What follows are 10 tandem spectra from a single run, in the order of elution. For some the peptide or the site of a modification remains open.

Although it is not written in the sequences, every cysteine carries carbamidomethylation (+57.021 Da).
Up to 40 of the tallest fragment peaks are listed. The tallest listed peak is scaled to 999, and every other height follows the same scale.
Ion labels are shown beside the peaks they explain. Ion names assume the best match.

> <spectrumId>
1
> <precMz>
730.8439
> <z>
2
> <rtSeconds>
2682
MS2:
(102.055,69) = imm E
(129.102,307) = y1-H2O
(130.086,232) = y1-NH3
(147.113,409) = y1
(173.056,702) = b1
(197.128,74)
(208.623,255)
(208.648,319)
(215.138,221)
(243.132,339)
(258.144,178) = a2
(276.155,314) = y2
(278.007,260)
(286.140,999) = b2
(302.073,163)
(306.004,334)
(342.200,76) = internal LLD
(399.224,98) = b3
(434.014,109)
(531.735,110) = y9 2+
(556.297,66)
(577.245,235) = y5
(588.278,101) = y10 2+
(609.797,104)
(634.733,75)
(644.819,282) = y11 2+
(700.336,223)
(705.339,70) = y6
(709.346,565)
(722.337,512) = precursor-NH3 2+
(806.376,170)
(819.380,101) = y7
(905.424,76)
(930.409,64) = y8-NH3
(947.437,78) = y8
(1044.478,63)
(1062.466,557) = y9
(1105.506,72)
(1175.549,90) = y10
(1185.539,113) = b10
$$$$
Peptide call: [Carbamyl]-ELLDQNKGDEEK (90%)
Precursor error: -4.0 ppm; Matched intensity: 62%

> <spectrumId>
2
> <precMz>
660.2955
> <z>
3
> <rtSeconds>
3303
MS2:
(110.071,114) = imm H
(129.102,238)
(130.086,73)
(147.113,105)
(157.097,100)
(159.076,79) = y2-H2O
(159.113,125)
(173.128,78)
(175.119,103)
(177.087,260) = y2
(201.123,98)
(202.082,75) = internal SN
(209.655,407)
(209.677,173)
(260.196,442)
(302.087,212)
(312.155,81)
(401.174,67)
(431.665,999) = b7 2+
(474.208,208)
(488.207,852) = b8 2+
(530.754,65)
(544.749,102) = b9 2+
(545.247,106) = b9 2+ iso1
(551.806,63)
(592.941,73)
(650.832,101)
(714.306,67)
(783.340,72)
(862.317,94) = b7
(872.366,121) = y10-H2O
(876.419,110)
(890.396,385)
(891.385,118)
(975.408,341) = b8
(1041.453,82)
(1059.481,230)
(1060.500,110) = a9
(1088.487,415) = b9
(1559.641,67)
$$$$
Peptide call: HHHDGYDLLPSGPSSSNSA at M+1 (60%)

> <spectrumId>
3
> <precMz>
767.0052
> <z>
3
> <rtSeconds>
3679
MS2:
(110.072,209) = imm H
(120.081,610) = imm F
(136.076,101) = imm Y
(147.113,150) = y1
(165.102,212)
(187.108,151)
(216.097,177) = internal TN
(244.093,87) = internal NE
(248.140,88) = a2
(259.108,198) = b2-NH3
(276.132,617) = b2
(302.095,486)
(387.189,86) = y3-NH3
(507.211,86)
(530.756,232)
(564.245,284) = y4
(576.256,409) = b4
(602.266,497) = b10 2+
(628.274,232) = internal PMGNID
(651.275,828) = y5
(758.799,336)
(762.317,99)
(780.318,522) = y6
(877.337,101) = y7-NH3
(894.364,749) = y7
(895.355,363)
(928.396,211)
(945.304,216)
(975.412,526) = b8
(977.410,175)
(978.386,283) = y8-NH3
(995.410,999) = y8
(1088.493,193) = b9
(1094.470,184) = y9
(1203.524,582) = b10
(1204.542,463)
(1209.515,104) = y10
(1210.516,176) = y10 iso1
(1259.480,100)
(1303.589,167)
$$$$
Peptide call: FQYHPMGNIDVTNESCQEK at M+2 (99%)
Matched intensity: 73%

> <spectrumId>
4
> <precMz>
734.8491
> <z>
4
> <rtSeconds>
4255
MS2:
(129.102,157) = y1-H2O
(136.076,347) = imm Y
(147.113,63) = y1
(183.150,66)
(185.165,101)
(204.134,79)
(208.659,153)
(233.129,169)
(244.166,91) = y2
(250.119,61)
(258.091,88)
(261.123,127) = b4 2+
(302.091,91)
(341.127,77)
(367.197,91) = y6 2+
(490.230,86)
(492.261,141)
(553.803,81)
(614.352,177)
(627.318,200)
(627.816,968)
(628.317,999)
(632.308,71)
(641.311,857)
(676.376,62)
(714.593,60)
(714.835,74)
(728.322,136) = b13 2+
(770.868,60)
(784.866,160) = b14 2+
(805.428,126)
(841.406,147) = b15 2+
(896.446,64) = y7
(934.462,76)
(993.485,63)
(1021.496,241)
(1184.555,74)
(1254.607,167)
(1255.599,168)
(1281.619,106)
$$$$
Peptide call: NKDYGGDKYIN[Deamidated]GEIIPCTYPTYQPK at M+1 (40%) / N[Deamidated]KDYGGDKYINGEIIPCTYPTYQPK at M+1 (5%)

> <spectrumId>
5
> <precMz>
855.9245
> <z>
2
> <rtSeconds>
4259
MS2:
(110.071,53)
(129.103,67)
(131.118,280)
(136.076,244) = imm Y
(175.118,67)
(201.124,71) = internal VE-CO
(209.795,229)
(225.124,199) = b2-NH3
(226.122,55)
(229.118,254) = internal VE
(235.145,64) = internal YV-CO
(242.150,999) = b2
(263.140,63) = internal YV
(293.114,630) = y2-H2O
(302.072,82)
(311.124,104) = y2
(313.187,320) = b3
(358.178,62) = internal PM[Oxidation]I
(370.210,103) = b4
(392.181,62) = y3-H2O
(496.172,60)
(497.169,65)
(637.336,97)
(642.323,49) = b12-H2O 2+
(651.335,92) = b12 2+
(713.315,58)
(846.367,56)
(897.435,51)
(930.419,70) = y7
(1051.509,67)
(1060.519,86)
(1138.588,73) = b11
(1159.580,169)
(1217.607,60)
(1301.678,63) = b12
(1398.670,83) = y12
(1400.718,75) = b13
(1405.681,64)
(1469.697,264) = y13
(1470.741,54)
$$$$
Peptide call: IQAGPADKPM[Oxidation]IYVEY (98%)
Precursor error: +0.6 ppm; Matched intensity: 70%; Peptide ends: one end was not made by the enzyme

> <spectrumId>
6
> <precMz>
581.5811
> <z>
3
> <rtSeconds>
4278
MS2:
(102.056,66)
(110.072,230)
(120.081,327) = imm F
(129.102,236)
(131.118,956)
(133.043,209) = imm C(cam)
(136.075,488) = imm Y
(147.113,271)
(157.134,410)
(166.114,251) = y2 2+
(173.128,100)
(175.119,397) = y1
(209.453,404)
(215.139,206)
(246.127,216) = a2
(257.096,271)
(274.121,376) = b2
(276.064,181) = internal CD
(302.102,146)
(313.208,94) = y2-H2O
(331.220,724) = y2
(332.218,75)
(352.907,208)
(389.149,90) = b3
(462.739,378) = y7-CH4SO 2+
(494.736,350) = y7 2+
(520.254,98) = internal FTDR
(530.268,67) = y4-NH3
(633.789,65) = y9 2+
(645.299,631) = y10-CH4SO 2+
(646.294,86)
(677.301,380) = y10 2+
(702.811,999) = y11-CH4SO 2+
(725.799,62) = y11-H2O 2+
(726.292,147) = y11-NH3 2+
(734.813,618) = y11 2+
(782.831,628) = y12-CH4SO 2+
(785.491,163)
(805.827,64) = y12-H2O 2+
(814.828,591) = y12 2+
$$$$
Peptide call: LCDSYDM[Oxidation]FFTDRR at M+1 (99%)
Matched intensity: 69%

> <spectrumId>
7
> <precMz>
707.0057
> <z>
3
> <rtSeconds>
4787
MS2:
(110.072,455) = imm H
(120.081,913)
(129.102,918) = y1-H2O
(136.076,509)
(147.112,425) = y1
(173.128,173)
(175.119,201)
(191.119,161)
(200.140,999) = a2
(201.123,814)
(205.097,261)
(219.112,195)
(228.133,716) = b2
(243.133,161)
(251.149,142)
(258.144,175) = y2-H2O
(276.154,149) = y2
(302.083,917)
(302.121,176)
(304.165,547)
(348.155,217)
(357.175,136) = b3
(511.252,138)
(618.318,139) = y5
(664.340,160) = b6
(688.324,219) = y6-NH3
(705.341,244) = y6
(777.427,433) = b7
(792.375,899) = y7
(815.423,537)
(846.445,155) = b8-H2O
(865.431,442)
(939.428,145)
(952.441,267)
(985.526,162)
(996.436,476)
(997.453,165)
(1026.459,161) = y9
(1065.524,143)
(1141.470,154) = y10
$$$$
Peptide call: NLEGHLLSLDSM[Oxidation]SSQDVEK at M+1 (99%)
Matched intensity: 45%

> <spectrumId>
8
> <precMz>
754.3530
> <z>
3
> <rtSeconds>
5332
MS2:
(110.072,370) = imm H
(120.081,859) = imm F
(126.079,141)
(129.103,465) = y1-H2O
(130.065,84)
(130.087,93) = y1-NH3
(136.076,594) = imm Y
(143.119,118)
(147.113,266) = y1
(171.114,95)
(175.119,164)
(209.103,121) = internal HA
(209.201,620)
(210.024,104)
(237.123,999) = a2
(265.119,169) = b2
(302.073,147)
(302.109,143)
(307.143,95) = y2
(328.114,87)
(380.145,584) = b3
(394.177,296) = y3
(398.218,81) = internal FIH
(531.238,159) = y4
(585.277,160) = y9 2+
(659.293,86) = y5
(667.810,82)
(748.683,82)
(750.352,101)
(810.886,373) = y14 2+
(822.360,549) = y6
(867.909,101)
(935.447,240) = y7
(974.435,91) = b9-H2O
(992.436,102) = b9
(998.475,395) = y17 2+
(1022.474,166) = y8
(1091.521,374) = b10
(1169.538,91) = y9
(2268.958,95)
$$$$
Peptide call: TYDFIHASGVFSLYQHSCK at M+1 (99%)
Matched intensity: 78%

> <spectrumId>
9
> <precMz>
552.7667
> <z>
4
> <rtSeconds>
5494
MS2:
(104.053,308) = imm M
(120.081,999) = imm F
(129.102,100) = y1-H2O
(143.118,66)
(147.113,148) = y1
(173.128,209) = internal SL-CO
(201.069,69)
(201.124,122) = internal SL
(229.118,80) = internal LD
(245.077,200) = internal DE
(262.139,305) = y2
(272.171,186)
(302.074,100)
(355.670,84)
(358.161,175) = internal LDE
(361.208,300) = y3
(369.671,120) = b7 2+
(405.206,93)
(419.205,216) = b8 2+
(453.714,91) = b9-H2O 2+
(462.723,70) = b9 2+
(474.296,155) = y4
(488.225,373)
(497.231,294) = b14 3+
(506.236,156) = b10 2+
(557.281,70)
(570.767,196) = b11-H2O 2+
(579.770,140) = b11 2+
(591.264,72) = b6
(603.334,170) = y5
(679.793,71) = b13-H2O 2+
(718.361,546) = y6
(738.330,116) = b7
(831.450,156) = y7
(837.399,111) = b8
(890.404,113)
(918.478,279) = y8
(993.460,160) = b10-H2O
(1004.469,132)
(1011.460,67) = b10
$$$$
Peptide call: GTHSHAFVSSFMSLDEIVDK at M+1 (99%)
Matched intensity: 83%

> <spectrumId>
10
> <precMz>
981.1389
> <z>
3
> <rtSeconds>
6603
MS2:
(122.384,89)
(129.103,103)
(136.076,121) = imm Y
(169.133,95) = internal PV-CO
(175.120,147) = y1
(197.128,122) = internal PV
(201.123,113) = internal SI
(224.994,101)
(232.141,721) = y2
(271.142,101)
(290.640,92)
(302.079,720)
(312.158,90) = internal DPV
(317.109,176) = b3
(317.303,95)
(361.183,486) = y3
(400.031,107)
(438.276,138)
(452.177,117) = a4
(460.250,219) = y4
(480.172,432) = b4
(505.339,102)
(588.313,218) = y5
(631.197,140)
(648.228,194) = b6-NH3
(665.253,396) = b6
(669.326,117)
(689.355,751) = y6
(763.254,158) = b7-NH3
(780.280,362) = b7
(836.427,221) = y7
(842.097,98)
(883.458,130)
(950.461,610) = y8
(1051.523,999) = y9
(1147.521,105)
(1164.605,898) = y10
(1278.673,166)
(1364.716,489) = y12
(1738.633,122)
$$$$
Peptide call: DSNYNADPVLQDSGVSIITNFTQVEGR at M+2 (95%)
Matched intensity: 76%

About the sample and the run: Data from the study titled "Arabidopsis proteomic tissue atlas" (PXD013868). Sample from Arabidopsis thaliana. Sample details: strain: Columbia-0; genotype: wild type. Digest: trypsin. Instrument = Q Exactive HF; fragmentation = HCD.